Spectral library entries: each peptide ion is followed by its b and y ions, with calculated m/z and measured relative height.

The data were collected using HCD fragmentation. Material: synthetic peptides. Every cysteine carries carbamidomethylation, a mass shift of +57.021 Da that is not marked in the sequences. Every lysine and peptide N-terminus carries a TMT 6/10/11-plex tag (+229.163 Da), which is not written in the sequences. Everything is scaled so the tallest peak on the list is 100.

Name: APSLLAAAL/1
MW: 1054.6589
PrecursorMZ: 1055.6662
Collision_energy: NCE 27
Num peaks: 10
301.207 49 b1
398.260 3 b2
458.297 1 y5
485.292 10 b3
598.376 46 b4
711.460 82 b5
755.466 37 y8
782.497 88 b6
853.534 100 b7
924.572 86 b8

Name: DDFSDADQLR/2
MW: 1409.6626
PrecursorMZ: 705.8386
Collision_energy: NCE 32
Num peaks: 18
175.119 53 y1
288.203 59 y2
345.197 31 b1
416.262 100 y3
460.224 57 b2
531.289 3 y4
602.326 81 y5
607.292 14 b3
694.325 10 b4
717.353 5 y6
804.385 10 y7
809.352 91 b5
880.389 19 b6
951.453 41 y8
995.416 83 b7
1066.480 24 y9
1123.474 40 b8
1236.558 14 b9

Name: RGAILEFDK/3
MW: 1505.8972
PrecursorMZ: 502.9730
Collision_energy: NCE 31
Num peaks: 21
193.639 4 b1^2
222.150 4 b2^2
246.155 3 y2^2
257.669 9 b3^2
314.211 21 b4^2
319.689 12 y3^2
370.753 39 b5^2
376.276 60 y1
386.271 2 b1
435.274 100 b6^2
491.303 56 y2
508.808 15 b7^2
514.330 3 b3
566.322 31 b8^2
627.414 10 b4
638.371 51 y3
740.498 7 b5
767.414 23 y4
869.541 12 b6
880.498 6 y5
1131.636 2 b8